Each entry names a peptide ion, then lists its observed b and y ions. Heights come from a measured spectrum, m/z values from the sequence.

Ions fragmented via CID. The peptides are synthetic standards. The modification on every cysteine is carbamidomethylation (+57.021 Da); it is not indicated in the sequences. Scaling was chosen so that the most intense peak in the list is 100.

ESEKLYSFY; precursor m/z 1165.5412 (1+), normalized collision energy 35
984.467 [100%] [b8]
750.367 [78%] [b6]
587.304 [33%] [b5]
837.399 [31%] [b7]
820.424 [22%] [y6]
949.467 [16%] [y7]
474.219 [15%] [b4]
1036.499 [8%] [y8]
692.329 [4%] [y5]
346.124 [2%] [b3]
579.245 [2%] [y4]

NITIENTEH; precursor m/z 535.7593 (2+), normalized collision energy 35
843.384 [100%] [y7]
228.134 [30%] [b2]
629.253 [21%] [y5]
742.337 [18%] [y6]
500.210 [8%] [y4]
329.182 [7%] [b3]
915.442 [7%] [b8]
156.077 [6%] [y1]
442.266 [5%] [b4]
478.738 [5%] [y8^2]
422.196 [4%] [y7^2]
571.309 [3%] [b5]
786.399 [3%] [b7]
386.167 [2%] [y3]
685.352 [2%] [b6]
285.119 [1%] [y2]

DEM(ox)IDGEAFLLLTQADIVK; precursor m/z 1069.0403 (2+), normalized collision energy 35
774.436 [100%] [y7]
887.520 [76%] [y8]
1000.604 [60%] [y9]
1250.561 [36%] [b11]
1113.688 [35%] [y10]
1137.477 [34%] [b10]
1363.645 [28%] [b12]
673.388 [25%] [y6]
1024.393 [25%] [b9]
1260.756 [23%] [y11]
1331.793 [23%] [y12]
1893.004 [23%] [y17]
545.329 [20%] [y5]
877.324 [17%] [b8]
806.287 [16%] [b7]
474.292 [13%] [y4]
1464.693 [12%] [b13]
620.223 [8%] [b5]
359.265 [7%] [y3]
1517.857 [7%] [y14]
392.112 [6%] [b3]
1663.788 [6%] [b15]
677.245 [5%] [b6]
1460.836 [4%] [y13]
1632.884 [4%] [y15]
630.882 [3%] [y11^2]
1778.815 [3%] [b16]
1891.899 [3%] [b17]
500.806 [2%] [y9^2]
505.196 [2%] [b4]
873.488 [2%] [y16^2]
1011.527 [2%] [y18^2]
1990.968 [2%] [b18]
759.432 [1%] [y14^2]
816.946 [1%] [y15^2]

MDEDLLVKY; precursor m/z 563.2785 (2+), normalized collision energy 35
816.381 [100%] [b7]
310.176 [77%] [y2]
944.476 [37%] [b8]
879.482 [29%] [y7]
717.312 [28%] [b6]
994.509 [27%] [y8]
409.245 [23%] [y3]
522.329 [23%] [y4]
182.081 [22%] [y1]
247.075 [14%] [b2]
472.742 [13%] [b8^2]
750.440 [13%] [y6]
604.228 [11%] [b5]
635.413 [10%] [y5]
491.144 [9%] [b4]
376.117 [6%] [b3]
440.245 [1%] [y7^2]
497.758 [1%] [y8^2]

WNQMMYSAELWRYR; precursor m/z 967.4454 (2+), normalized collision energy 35
793.447 [100%] [y5]
922.489 [41%] [y6]
429.188 [33%] [b3]
753.355 [31%] [y11^2]
817.384 [31%] [y12^2]
691.269 [26%] [b5]
338.182 [23%] [y2]
880.390 [23%] [b13^2]
941.364 [23%] [b7]
1243.622 [23%] [y9]
1759.772 [23%] [b13]
1080.558 [21%] [y8]
560.229 [18%] [b4]
680.363 [18%] [y4]
854.332 [18%] [b6]
1596.709 [18%] [b12]
874.406 [15%] [y13^2]
301.130 [13%] [b2]
494.283 [13%] [y3]
622.315 [13%] [y9^2]
798.858 [13%] [b12^2]
1374.662 [13%] [y10]
1141.444 [10%] [b9]
687.835 [8%] [y10^2]
993.526 [8%] [y7]
1012.402 [8%] [b8]
1440.608 [5%] [b11]
1633.761 [5%] [y12]
497.267 [3%] [y7^2]
540.783 [3%] [y8^2]

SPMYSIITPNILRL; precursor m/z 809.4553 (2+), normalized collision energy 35
826.515 [100%] [y7]
939.599 [98%] [y8]
725.467 [96%] [y6]
1139.715 [42%] [y10]
792.396 [35%] [b7]
679.312 [25%] [b6]
1052.683 [24%] [y9]
893.444 [23%] [b8]
743.908 [21%] [b13^2]
479.196 [13%] [b4]
765.939 [11%] [y13^2]
1302.778 [11%] [y11]
566.228 [7%] [b5]
401.287 [6%] [y3]
1217.623 [5%] [b11]
288.203 [4%] [y2]
1330.708 [4%] [b12]
651.893 [3%] [y11^2]
717.413 [3%] [y12^2]
1433.818 [3%] [y12]
316.133 [2%] [b3]
514.371 [2%] [y4]
628.414 [2%] [y5]
1104.539 [2%] [b10]
470.303 [1%] [y8^2]
990.496 [1%] [b9]